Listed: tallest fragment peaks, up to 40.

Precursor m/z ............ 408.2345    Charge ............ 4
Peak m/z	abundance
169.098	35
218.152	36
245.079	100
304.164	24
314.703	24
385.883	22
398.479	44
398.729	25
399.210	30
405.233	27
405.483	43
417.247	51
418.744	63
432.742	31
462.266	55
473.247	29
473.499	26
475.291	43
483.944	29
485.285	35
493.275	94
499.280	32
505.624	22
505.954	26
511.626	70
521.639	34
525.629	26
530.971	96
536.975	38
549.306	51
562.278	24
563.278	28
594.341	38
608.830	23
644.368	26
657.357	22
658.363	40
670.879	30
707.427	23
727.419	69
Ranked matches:
* PSARTLTHYKSAVKA: 90%
Modifications: none; Calculated mass: 1628.8998 Da; Intensity explained: 18%; Bonds covered: 6 of 14; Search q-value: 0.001; Stretches of unproven order: S2-T7, Y9-K10, S11-A12, K14-A15
Fragment annotation:
y14+++: 511.626
b7: 727.419
y5: 475.291
y2: 218.152
b8++: 432.742
b10+++: 385.883
b12++: 657.357

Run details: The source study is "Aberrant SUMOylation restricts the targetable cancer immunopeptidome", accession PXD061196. The sample material stems from Homo sapiens. Sample details: strain: Karpas-1106P; material: cells (cell line); health: primary mediastinal large B-cell lymphoma; extract: HLA class-I bound peptides (W6/32 immunopurification). Protease: none. Setup: Q Exactive, HCD.